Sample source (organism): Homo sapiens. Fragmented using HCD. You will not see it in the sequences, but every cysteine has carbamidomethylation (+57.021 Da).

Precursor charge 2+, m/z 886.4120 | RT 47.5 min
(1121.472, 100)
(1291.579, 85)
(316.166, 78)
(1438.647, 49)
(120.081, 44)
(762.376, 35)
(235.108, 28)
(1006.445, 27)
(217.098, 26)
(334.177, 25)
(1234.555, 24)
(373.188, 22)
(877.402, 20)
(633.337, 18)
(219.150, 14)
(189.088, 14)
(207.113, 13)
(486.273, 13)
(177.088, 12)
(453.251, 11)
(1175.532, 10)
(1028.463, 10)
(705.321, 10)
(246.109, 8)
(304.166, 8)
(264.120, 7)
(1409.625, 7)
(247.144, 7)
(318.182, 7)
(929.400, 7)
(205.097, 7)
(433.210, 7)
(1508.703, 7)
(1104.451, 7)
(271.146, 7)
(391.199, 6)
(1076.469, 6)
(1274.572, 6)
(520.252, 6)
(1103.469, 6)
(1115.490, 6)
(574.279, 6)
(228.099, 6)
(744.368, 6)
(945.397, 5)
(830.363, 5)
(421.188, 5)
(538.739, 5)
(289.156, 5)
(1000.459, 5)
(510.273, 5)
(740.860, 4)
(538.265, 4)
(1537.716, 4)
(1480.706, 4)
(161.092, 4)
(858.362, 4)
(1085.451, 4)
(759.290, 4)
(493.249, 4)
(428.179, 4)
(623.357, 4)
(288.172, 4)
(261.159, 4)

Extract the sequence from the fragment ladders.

The 2+ precursor at m/z 886.4120 corresponds to a neutral mass of 1770.809 Da.

y ladder (C-terminus first), start = water + proton (19.018):
y2 177.088: +158.070 = maybe A + S, or G + T; order not shown
y3 264.120: +87.032 = S
y? 633.337: +369.217 = residues not identified by this step
y? 762.376: +129.039 = E
y? 877.402: +115.026 = D
y? 1006.445: +129.043 = E
y? 1121.472: +115.027 = D
y? 1234.555: +113.083 = L/I
y? 1291.579: +57.024 = G
y? 1438.647: +147.068 = F
y? 1537.716: +99.069 = V
MH+ minus the last y ion: 234.10 = maybe A + Y, or F + S, or H + P; order not shown

Reading the b ions from the N-terminus, with a proton (1.007) as the start:
b2 235.108: +234.101 = maybe A + Y, or F + S, or H + P; order not shown
b3 334.177: +99.069 = V
b5 538.265: +204.088 = maybe F + G; order not shown
b? 1409.625: +871.360 = residues not identified by this step
b? 1508.703: +99.078 = V
Subtract the last b ion from the whole peptide (MH+, less water): 245.10 = maybe M + N; order not shown

Across the two ladders, b 1409.625 to the complement of y 633.337: 270.14 = maybe N + R; order not shown

Reading, N- to C-terminus: <gap 234.101>VFGLDEDE<gap 270.14>VS<gap 158.070> (unresolved stretches are given as masses). Read L as L or I.

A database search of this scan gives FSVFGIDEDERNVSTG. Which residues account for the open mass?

Gap 234.101 -> FS (234.100)
Gap 270.14 -> RN (270.144)
Gap 158.070 -> TG (158.069)
Peptide mass: 1770.806 Da (calculated).

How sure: 99%
Peak labels:
120.081 F immonium
161.092 internal ST-CO
177.088 y2
189.088 internal ST
205.097 internal FG
207.113 a2
217.098 b2-H2O
219.150 internal VF-CO
235.108 b2
246.109 y3-H2O
247.144 internal VF
264.120 y3
304.166 internal VFG
316.166 b3-H2O
318.182 internal FGI
334.177 b3
391.199 internal SVFG
433.210 internal FGID
510.273 a5
520.252 b5-H2O
538.265 b5
633.337 y6
705.321 b12²⁺
744.368 y7-H2O
762.376 y7
877.402 y8
1006.445 y9
1103.469 y10-H2O
1104.451 y10-NH3
1121.472 y10
1234.555 y11
1291.579 y12
1409.625 b12
1438.647 y13
1480.706 a13
1508.703 b13
1537.716 y14